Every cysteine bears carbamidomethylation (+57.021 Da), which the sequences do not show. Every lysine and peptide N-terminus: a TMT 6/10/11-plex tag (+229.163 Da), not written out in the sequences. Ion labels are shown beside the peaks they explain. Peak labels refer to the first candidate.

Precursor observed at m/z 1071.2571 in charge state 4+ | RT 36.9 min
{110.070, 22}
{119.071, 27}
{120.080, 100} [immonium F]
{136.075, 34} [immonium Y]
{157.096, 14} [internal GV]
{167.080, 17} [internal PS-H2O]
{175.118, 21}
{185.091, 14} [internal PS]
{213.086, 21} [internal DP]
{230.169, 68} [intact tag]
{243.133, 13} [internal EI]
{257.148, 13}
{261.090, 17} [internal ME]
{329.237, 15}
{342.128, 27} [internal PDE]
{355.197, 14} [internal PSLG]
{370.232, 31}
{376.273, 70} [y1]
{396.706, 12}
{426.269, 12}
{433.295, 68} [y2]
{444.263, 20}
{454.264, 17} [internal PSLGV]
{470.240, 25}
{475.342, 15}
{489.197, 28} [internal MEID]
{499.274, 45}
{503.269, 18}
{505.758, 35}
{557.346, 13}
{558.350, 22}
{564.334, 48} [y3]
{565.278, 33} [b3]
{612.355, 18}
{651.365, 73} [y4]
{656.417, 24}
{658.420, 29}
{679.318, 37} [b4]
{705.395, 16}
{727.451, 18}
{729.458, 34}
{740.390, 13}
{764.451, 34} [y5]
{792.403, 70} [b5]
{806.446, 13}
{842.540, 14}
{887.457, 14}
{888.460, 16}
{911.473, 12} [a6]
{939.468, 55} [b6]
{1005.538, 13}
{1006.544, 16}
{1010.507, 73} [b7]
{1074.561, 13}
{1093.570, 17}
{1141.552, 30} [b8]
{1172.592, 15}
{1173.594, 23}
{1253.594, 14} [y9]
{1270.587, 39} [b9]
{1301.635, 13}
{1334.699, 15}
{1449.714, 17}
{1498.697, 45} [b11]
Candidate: GYDNLFAMEIDPSLGVAELPDEFFEEDNMLSMGK - probable, 90%
Modified residues: only the fixed ones
Calculated monoisotopic mass: 4281.0249 Da
Mass error: -6.0 ppm
Observed mass: 4280.999 Da

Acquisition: The digestion used trypsin. The fragments were produced by HCD.